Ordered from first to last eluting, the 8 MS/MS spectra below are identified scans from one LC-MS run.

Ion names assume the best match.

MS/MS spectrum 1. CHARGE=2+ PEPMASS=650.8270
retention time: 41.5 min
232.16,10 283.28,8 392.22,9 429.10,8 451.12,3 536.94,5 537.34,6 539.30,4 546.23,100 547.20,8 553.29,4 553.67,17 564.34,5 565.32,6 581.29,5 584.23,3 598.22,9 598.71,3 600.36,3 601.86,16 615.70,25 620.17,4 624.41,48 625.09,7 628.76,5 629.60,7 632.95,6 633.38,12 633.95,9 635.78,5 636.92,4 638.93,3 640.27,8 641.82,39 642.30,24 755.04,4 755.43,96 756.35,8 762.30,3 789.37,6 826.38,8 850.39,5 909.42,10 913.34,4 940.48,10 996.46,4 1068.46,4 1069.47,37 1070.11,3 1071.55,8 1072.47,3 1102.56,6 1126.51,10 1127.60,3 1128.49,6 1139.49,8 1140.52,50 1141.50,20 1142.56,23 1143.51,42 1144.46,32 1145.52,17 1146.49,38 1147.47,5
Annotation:
m/z 232.16: y(2)
m/z 546.23: y(5)
m/z 762.30: y(7)
m/z 909.42: y(8)
m/z 392.22: b(1)
m/z 539.30: b(2)
m/z 640.27: b(3)
m/z 755.43: b(4)
m/z 826.38: b(5)
m/z 940.48: b(6)
m/z 1069.47: b(7)
m/z 1126.51: b(8)
m/z 641.82: precursor-H2O++
m/z 547.20: y(5) M+1
m/z 756.35: b(4) M+1
m/z 1127.60: b(8) M+1
Best hit: [+304.2071]-SFTDANEGR (confidence 99%)
Mods: a TMTpro tag on the N-terminus
Elemental formula: C48[13C]7H86N14[15N]2O20
Explained intensity: 40%
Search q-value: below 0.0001
Protein match: Uncharacterized protein (KY5_6373, A0A291QI48)

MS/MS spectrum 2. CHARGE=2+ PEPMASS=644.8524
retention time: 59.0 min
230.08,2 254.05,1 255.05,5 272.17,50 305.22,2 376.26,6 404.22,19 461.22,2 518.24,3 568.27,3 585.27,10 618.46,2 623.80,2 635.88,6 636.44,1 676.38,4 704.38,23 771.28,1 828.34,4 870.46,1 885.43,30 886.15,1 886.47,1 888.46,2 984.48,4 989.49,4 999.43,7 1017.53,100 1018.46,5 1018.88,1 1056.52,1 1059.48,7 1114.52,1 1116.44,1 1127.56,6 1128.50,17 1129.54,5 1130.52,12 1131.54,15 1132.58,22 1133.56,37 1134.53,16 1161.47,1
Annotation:
m/z 272.17: y(2)
m/z 585.27: y(5)
m/z 828.34: y(7)
m/z 885.43: y(8)
m/z 404.22: b(1)
m/z 461.22: b(2)
m/z 518.24: b(3)
m/z 704.38: b(4)
m/z 888.46: b(6)
m/z 1017.53: b(7)
m/z 1114.52: b(8)
m/z 255.05: y(2)-NH3
m/z 568.27: y(5)-NH3
m/z 870.46: b(6)-H2O
m/z 999.43: b(7)-H2O
m/z 376.26: a(1)
m/z 676.38: a(4)
m/z 989.49: a(7)
m/z 635.88: precursor-H2O++
m/z 1018.46: b(7) M+1
Best hit: [+304.2071]-VGGWPSEPR (confidence 99%)
Mods: a TMTpro tag on the N-terminus
Elemental formula: C52[13C]7H90N14[15N]2O16
Explained intensity: 64%
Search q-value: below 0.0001
Protein match: DUF676 domain-containing protein (KY5_3666, A0A291QB45)

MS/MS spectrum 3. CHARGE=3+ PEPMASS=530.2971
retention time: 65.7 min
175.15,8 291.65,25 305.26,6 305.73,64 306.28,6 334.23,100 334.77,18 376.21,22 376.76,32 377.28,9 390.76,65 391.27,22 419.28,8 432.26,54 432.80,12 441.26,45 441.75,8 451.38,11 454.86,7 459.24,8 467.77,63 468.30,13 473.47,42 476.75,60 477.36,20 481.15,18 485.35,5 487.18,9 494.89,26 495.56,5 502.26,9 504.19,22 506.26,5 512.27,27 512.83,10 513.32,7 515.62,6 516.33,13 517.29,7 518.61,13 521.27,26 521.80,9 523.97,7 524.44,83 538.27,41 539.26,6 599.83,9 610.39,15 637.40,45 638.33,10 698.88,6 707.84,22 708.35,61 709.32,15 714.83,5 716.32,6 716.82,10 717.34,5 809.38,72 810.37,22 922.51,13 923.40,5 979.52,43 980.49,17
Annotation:
m/z 175.15: y(1)
m/z 391.27: y(3)
m/z 538.27: y(4)
m/z 637.40: y(5)
m/z 708.35: y(6)
m/z 809.38: y(7)
m/z 922.51: y(8)
m/z 979.52: y(9)
m/z 376.21: b(1)
m/z 610.39: b(3)
m/z 305.73: b(3)++
m/z 334.23: b(4)++
m/z 390.76: b(5)++
m/z 441.26: b(6)++
m/z 476.75: b(7)++
m/z 599.83: b(9)++
m/z 707.84: b(11)++
m/z 521.27: y(4)-NH3
m/z 432.26: b(6)-H2O++
m/z 467.77: b(7)-H2O++
m/z 698.88: b(11)-H2O++
m/z 524.44: precursor-H2O+++
m/z 539.26: y(4) M+1
m/z 638.33: y(5) M+1
m/z 709.32: y(6) M+1
m/z 810.37: y(7) M+1
m/z 923.40: y(8) M+1
m/z 980.49: y(9) M+1
Best hit: [+304.2071]-APHGLTAVFTDR (confidence 99%)
Mods: a TMTpro tag on the N-terminus
Elemental formula: C65[13C]7H114N18[15N]2O20
Explained intensity: 69%
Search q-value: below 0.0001
Protein match: Phosphate ABC transporter, periplasmic phosphate-binding protein PstS (KY5_4269c, A0A291QCR3)

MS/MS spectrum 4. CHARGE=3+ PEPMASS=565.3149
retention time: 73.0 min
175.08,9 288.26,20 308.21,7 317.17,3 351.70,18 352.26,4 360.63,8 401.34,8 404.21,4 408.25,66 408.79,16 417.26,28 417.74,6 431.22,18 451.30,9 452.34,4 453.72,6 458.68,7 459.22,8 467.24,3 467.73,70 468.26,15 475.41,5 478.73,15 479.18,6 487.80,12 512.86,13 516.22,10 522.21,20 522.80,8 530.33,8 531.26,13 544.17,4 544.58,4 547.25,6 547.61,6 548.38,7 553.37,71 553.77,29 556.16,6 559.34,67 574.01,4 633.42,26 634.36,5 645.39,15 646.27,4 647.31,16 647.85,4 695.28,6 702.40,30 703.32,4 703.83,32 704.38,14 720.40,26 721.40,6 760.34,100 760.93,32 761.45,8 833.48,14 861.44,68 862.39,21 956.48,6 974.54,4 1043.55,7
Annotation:
m/z 175.08: y(1)
m/z 288.26: y(2)
m/z 401.34: y(3)
m/z 530.33: y(4)
m/z 645.39: y(5)
m/z 861.44: y(7)
m/z 431.22: y(7)++
m/z 974.54: y(8)
m/z 487.80: y(8)++
m/z 531.26: y(9)++
m/z 404.21: b(1)
m/z 475.41: b(2)
m/z 633.42: b(4)
m/z 720.40: b(5)
m/z 833.48: b(6)
m/z 417.26: b(6)++
m/z 467.73: b(7)++
m/z 647.31: b(10)++
m/z 703.83: b(11)++
m/z 956.48: y(8)-H2O
m/z 478.73: y(8)-H2O++
m/z 1043.55: y(9)-H2O
m/z 702.40: b(5)-H2O
m/z 408.25: b(6)-H2O++
m/z 516.22: b(8)-H2O++
m/z 760.34: y(6) or b(12)++
m/z 559.34: precursor-H2O+++
m/z 634.36: b(4) M+1
m/z 646.27: y(5) M+1
m/z 703.32: b(5)-H2O M+1
m/z 721.40: b(5) M+1
m/z 862.39: y(7) M+1
Best hit: [+304.2071]-VASASLTDDELLR (confidence 99%)
Mods: a TMTpro tag on the N-terminus
Elemental formula: C66[13C]7H125N17[15N]2O26
Explained intensity: 67%
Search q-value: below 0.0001

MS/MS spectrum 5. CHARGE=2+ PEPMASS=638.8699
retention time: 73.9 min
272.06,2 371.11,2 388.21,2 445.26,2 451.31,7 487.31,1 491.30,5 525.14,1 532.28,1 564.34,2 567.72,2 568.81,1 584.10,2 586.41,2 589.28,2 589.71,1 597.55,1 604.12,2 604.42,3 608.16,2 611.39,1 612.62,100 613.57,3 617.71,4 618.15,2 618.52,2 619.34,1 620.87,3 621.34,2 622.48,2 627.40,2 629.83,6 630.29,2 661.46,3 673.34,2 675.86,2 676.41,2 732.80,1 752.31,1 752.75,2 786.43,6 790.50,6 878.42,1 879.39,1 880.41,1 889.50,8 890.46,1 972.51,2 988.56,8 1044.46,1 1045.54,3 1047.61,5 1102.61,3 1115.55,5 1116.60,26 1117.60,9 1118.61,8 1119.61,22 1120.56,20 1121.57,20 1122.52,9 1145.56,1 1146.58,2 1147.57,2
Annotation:
m/z 673.34: y(6)
m/z 786.43: y(7)
m/z 491.30: b(2)
m/z 604.42: b(3)
m/z 790.50: b(4)
m/z 889.50: b(5)
m/z 988.56: b(6)
m/z 1045.54: b(7)
m/z 1102.61: b(8)
m/z 586.41: b(3)-H2O
m/z 629.83: precursor-H2O++
m/z 890.46: b(5) M+1
Best hit: [+304.2071]-GELWVVGGR (confidence 90%)
Mods: a TMTpro tag on the N-terminus
Elemental formula: C52[13C]7H94N14[15N]2O15
Explained intensity: 15%
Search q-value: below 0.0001
Protein match: Aminopeptidase YpdF (MP-, MA-, MS-, AP-, NP-specific) (KY5_1775c, A0A291Q5N2)

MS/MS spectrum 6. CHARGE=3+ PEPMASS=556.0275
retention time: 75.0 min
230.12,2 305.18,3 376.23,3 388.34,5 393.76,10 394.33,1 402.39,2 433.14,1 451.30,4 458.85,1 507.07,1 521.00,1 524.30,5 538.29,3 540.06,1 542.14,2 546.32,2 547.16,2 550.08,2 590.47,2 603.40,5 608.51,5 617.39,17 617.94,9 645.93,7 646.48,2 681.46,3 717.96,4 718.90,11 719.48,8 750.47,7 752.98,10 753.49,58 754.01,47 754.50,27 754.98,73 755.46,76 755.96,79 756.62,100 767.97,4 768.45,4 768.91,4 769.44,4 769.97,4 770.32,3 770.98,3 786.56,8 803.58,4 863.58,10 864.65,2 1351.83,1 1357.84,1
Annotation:
m/z 451.30: y(1)
m/z 803.58: y(4)
m/z 402.39: y(4)++
m/z 617.39: y(8)++
m/z 645.93: y(9)++
m/z 376.23: b(1)
m/z 546.32: b(3)
m/z 603.40: b(4)
m/z 750.47: b(5)
m/z 863.58: b(6)
m/z 786.56: y(4)-NH3
m/z 864.65: b(6) M+1
Best hit: [+304.2071]-AGLGFIPVRK[+304.2071] (confidence 90%)
Mods: a TMTpro tag on the N-terminus and a TMTpro tag on K10
Elemental formula: C66[13C]14H134N16[15N]4O17
Explained intensity: 11%
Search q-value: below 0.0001
Protein match: Adenine phosphoribosyltransferase (apt, A0A291Q492)

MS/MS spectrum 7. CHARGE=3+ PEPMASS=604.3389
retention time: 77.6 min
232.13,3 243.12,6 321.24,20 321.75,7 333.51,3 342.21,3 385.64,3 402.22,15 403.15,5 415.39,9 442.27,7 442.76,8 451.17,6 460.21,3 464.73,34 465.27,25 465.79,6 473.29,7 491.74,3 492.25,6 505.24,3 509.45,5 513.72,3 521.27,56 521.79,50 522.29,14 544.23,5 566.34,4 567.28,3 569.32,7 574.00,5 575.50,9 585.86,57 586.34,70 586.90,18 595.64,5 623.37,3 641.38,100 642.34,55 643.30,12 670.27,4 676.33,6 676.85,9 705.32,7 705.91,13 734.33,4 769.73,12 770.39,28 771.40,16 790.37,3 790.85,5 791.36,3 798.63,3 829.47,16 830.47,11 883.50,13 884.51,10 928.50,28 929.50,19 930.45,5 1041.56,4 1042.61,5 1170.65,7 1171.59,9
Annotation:
m/z 232.13: y(2)
m/z 402.22: y(4)
m/z 473.29: y(5)
m/z 544.23: y(6)
m/z 641.38: y(7)
m/z 321.24: y(7)++
m/z 770.39: y(8)
m/z 385.64: y(8)++
m/z 883.50: y(9)
m/z 442.27: y(9)++
m/z 491.74: y(10)++
m/z 569.32: b(2)
m/z 829.47: b(4)
m/z 415.39: b(4)++
m/z 928.50: b(5)
m/z 464.73: b(5)++
m/z 1041.56: b(6)
m/z 521.27: b(6)++
m/z 1170.65: b(7)
m/z 585.86: b(7)++
m/z 705.32: b(10)++
m/z 790.37: b(12)++
m/z 403.15: y(4) M+1
m/z 642.34: y(7) M+1
m/z 771.40: y(8) M+1
m/z 830.47: b(4) M+1
m/z 929.50: b(5) M+1
Best hit: [+304.2071]-YTPYVIEPAAGLGR (confidence 99%)
Mods: a TMTpro tag on the N-terminus
Elemental formula: C78[13C]7H132N18[15N]2O23
Explained intensity: 60%
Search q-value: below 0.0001
Protein match: Glycine--tRNA ligase (glyQS, A0A291Q815)

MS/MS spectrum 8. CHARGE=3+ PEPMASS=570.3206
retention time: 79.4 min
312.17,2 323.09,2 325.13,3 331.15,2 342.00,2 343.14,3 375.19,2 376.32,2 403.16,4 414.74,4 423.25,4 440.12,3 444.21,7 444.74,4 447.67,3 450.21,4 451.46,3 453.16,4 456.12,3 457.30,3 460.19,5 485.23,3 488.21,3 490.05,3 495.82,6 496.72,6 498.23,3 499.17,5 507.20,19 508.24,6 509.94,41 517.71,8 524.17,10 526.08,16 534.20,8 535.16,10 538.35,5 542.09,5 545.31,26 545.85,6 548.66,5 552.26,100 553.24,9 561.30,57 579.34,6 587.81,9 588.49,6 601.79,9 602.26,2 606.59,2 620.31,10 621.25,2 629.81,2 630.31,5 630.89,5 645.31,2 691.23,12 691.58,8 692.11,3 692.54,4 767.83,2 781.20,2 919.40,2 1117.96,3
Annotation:
m/z 450.21: y(3)
m/z 507.20: y(4)
m/z 620.31: y(5)
m/z 691.23: y(6)
m/z 376.32: b(1)
m/z 645.31: b(4)
m/z 919.40: b(6)
m/z 509.94: b(7)++
m/z 545.31: b(8)++
m/z 601.79: b(9)++
m/z 524.17: y(9)-NH3++ or y(9)-H2O++
m/z 508.24: y(4) M+1
m/z 621.25: y(5) M+1
Best hit: [+304.2071]-AVGLC[+57.0215]NVAIGFQR (confidence 90%)
Mods: a TMTpro tag on the N-terminus and carbamidomethylation on C5
Elemental formula: C69[13C]7H126N20[15N]2O20S
Explained intensity: 28%
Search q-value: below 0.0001
Protein match: 6-phospho-beta-glucosidase (KY5_2803, A0A291Q7X4)

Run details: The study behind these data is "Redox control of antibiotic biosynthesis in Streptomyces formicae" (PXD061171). Sample source (organism): Streptomyces formicae. Biomass from SFM agar (5 days, cellophane) lysed in SDS, chloroform/methanol precipitation, trypsin digestion in SDC, TMT16plex labelling, pooled, high-pH reversed-phase fractionation, LC-MS/MS on Orbitrap Eclipse. Sample conditions: material: whole-cell biomass; medium: SFM agar; time: 5 days growth. Protease: trypsin. MS2 spectra: CID, acquired on Orbitrap Eclipse. Fragment masses are of low resolution, good to about 0.5 m/z.